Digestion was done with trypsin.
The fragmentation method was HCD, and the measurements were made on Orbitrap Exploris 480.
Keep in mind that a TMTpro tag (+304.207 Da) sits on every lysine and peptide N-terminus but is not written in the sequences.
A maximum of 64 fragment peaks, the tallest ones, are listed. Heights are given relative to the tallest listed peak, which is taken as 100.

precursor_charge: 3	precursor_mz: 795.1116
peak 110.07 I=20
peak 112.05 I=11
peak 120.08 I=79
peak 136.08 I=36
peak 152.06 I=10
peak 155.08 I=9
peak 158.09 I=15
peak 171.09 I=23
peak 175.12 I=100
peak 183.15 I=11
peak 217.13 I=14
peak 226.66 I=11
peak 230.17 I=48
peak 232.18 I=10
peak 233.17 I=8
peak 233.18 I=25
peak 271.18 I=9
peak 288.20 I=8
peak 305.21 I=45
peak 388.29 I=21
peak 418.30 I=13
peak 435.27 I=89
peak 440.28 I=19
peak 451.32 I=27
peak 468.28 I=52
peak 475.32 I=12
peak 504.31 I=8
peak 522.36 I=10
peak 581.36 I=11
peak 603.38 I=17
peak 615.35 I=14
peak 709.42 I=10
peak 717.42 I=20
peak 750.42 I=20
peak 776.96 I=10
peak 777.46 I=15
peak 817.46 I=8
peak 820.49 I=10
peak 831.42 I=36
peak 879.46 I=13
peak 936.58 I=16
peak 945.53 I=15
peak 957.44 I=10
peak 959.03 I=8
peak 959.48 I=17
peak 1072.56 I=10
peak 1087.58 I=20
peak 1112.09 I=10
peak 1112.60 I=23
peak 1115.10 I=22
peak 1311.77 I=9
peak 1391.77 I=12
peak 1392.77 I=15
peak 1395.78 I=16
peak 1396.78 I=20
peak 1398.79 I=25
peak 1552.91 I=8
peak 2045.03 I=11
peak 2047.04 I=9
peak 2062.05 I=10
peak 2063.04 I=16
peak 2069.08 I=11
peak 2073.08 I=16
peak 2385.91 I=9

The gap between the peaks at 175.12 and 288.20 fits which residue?
The match is leucine or isoleucine (L/I): gap 113.08, residue mass 113.08.

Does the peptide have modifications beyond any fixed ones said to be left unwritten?
No modifications to list.

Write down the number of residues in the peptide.
Residues: 15.

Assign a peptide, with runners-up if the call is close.
YFTDAGLKELSDFLR [very strong]

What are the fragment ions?
175.12 -> y1, 288.20 -> y2, 435.27 -> y3, 750.42 -> y6, 879.46 -> y7, 1311.77 -> y8, 1552.91 -> y11, 776.96 -> y11++, 468.28 -> b1, 615.35 -> b2, 831.42 -> b4, 959.48 -> b6, 1072.56 -> b7, 817.46 -> b9++, 158.09 -> y1-NH3, 271.18 -> y2-NH3, 440.28 -> a1, 120.08 -> F immonium, 136.08 -> Y immonium, 305.21 -> whole tag, 777.46 -> y11++ isotope

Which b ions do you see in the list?
b1, b2, b4, b6, b7 and b9.

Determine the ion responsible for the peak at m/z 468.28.
m/z 468.28 is due to b1, that is, the first residue (Y), charge 1+.